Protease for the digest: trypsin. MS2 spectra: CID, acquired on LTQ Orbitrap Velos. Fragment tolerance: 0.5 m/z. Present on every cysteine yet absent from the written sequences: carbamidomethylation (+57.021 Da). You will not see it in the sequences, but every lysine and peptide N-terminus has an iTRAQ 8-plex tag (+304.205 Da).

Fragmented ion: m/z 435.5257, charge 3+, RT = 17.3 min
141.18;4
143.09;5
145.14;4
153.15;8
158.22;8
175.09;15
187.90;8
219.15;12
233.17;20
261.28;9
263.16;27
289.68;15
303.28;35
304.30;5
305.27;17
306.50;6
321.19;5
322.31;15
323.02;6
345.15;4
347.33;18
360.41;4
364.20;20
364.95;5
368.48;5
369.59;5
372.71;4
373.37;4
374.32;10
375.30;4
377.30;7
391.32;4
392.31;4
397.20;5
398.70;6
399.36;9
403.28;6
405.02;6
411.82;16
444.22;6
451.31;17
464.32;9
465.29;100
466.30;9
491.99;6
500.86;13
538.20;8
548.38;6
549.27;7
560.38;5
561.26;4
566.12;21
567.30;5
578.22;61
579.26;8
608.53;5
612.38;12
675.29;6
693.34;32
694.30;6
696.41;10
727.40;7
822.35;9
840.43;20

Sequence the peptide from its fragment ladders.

Charge 3+ and m/z 435.5257 put the neutral mass of the precursor at 1303.555 Da.

y series (read from the C-terminus; start 19.018, water plus a proton):
y1 175.09: +156.07 = R
y2 303.28: +128.19 = Q
y4 578.22: +274.94 = possibly C(+57.02) + D, or F + Q, or M(+15.99) + Q (order not shown)
y5 693.34: +115.12 = D
y6 840.43: +147.09 = F
Gap between the last y ion and the whole peptide (MH+): 464.13 = C(+57.02) with the terminal +304.21

Stepping through the b ions from the N-terminus, beginning from a proton (1.007):
b1 465.29: +464.28 = C(+57.02) with the terminal +304.21
b2 612.38: +147.09 = F
b3 727.40: +115.02 = D

These singly charged ions give only part of the sequence: CFD[274.94 Da]QR.

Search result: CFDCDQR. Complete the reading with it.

- C(cam)D: calculated 275.058, observed 274.94
Calculated mass 1303.559 Da; observed 1303.555 Da.

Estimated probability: 99%
Matched peaks:
175.09 y1
233.17 b1^2
289.68 y4^2
303.28 y2
347.33 y5^2
364.20 b3^2
411.82 y6-H2O^2
444.22 b4^2
465.29 b1
466.30 b1 isotope
566.12 b6^2
578.22 y4
579.26 y4 isotope
612.38 b2
675.29 y5-H2O
693.34 y5
694.30 y5 isotope
727.40 b3
822.35 y6-H2O
840.43 y6